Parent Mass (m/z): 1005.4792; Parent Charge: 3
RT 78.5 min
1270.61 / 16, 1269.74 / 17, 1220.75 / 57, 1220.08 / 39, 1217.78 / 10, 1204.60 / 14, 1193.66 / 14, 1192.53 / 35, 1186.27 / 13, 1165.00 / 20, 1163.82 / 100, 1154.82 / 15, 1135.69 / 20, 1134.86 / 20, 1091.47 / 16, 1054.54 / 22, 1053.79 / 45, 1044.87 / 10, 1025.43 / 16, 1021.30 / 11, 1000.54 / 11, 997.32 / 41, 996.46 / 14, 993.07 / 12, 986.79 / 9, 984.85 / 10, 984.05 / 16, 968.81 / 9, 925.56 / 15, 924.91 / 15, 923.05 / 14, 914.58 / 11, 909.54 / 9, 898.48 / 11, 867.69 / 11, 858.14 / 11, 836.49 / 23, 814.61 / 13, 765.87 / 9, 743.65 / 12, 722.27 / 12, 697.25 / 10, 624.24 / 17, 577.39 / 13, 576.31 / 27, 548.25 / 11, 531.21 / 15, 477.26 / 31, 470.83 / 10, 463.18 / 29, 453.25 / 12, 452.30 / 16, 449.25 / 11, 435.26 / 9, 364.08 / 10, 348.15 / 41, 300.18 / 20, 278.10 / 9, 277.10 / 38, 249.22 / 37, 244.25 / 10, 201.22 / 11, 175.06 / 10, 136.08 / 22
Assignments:
* 1163.82 = y23^2+
* 1053.79 = y21^2+
* 348.15 = b3
* 1220.08 = y24^2+
* 277.10 = b2
* 249.22 = a2
* 1192.53 = y12
* 477.26 = b4
* 576.31 = b5
* 836.49 = y8
* 136.08 = Y immonium
* 1269.74 = y25^2+
* 624.24 = y6
* 452.30 = y4
* 1091.47 = y11
* 1025.43 = y20^2+
* 924.91 = y18^2+
* 1193.66 = y12 isotope
* 577.39 = b5 isotope
* 722.27 = y7-NH3 or y14^2+
* 449.25 = a4
* 175.06 = y1
* 909.54 = b8
Assignment: IYAEVIGYGLSGDAYHITSPAPDGDGGYR
ID confidence: 99%
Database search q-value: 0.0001 | Measured neutral mass: 3013.416 Da | Stretches of unproven order: I1-Y2, G7-Y8, L10-S11, G12-I17, S19-A21, P22-D23, G24-D25, G26-Y28

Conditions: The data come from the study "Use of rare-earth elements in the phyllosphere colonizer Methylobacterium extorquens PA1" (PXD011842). The sample is from Methylorubrum extorquens PA1. Experimental condition: strain: PA1; material: bacterial cells; setting: in planta (Arabidopsis thaliana phyllosphere). Cleaved with trypsin. Instrument: Orbitrap Fusion; fragmentation: HCD. Fragment tolerance: 0.5 m/z.